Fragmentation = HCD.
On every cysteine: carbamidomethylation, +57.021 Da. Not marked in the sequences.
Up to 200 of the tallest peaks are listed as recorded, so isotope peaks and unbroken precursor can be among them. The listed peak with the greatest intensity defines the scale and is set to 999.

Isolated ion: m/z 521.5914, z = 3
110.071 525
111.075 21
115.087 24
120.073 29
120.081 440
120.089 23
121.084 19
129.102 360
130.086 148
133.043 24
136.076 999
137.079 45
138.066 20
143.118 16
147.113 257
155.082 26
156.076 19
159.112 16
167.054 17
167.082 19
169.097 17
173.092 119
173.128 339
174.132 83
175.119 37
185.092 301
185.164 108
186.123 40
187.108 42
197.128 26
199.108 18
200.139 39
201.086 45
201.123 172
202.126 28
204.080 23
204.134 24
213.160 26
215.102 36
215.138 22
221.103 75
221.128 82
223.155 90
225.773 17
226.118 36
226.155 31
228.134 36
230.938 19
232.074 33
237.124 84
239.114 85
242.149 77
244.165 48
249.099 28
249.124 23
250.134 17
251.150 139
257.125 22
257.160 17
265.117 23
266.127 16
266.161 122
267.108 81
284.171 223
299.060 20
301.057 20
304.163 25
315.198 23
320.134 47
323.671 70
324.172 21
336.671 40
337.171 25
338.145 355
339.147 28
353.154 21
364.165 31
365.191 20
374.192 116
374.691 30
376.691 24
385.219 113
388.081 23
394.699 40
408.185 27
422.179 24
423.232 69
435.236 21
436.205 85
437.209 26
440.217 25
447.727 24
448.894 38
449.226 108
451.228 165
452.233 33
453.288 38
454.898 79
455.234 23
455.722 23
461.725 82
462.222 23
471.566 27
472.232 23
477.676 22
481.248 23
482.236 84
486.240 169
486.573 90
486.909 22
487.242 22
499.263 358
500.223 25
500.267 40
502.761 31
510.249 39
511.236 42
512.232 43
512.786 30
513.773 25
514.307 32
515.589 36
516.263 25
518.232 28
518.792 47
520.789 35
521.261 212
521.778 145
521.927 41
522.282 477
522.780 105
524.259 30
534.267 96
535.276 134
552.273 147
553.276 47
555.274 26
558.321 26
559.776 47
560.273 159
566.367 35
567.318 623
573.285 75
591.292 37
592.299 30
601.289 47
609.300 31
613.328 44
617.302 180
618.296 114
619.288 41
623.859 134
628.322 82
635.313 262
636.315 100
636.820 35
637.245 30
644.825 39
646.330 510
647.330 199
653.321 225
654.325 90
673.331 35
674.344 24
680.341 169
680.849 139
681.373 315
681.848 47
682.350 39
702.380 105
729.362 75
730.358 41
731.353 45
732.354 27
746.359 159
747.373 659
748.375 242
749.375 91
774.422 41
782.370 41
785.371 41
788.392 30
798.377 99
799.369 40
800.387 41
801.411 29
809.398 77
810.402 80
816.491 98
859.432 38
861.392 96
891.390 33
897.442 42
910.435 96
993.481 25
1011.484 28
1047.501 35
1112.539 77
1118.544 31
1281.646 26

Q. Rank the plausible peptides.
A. AEHITTYTFNTHK [99%]

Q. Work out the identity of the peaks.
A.
136.076  imm Y
747.373  y6
110.071  imm H
646.330  y5
120.081  imm F
129.102  y1-H2O
499.263  y4
338.145  b3
635.313  b6-H2O
147.113  y1
748.375  y6 iso1
653.321  b6
284.171  y2
647.330  y5 iso1
451.228  b4
746.359  y12++
130.086  y1-NH3
552.273  b5
251.150  int HI
266.161  y2-H2O
173.092  a2
374.192  y6++
385.219  y3
636.315  b6-H2O iso1
798.377  b7-H2O
534.267  b5-H2O
910.435  y7
749.375  y6 iso2
223.155  int HI-CO
654.325  b6 iso1
239.114  int TH
482.236  y4-NH3
237.124  int TY-CO
221.128  int TF-CO
628.322  y5-H2O
267.108  int EH
454.898  y11+++
1112.539  y9
729.362  y6-H2O
221.103  int TH-H2O
323.671  y5++
423.232  a4
553.276  b5 iso1
320.134  b3-H2O
201.086  b2
137.079  imm Y iso1
500.267  y4 iso1
515.589  p-H2O+++
226.118  b4++
673.331  y11-NH3++
452.233  b4 iso1
374.691  y6++ iso1
339.147  b3 iso1
249.099  int EH-H2O
1011.484  y8
197.128  int IT-H2O
993.481  y8-H2O
500.223  int FNTH
481.248  y4-H2O
249.124  int TF
265.117  int TY
455.234  y11+++ iso1
455.722  y7++
215.138  int IT
353.154  int NTH
324.172  y5++ iso1
111.075  imm H iso1
121.084  imm F iso1
250.134  y4++